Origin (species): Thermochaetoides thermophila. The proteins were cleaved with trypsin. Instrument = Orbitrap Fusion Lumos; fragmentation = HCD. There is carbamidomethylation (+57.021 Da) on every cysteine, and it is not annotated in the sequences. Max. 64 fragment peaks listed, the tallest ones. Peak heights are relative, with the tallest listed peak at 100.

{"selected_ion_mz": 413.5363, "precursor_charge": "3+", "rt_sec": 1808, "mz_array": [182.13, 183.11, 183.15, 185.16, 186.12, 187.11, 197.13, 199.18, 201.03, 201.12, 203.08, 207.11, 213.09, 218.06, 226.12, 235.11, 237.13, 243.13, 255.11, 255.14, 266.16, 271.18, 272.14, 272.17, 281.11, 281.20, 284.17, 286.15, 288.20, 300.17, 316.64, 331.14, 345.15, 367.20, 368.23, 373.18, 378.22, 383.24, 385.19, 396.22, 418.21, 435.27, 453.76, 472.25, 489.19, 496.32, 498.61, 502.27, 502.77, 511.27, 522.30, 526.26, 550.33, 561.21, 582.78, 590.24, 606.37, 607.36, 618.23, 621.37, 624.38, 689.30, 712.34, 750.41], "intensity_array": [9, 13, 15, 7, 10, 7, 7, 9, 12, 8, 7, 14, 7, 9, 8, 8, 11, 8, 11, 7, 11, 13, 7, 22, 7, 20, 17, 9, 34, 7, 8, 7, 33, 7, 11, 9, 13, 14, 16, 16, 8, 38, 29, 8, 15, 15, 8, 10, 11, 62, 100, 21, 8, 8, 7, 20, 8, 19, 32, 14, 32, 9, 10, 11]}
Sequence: GCDREVSFLR 99%
Elemental formula: C51H83N17O17S
Mass error: -0.2 ppm
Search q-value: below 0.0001
Protein: Exocyst complex component Sec8 (CTHT_0061930, G0SE01)
Protein's organism: Chaetomium thermophilum
Neutral mass: 1237.587 Da
Peak annotations: 187.11 internal VS; 207.11 internal SF-CO; 218.06 b2; 235.11 internal SF; 271.18 y2-NH3; 272.14 internal DR; 286.15 internal RE; 288.20 y2; 367.20 y6-NH3^2+; 435.27 y3; 453.76 y7^2+; 472.25 internal REVS; 489.19 b4; 502.27 y8-H2O^2+; 502.77 y8-H2O^2+ M+1; 511.27 y8^2+; 522.30 y4; 561.21 internal CDRE; 582.78 y9-NH3^2+; 590.24 a5; 618.23 b5; 621.37 y5; 750.41 y6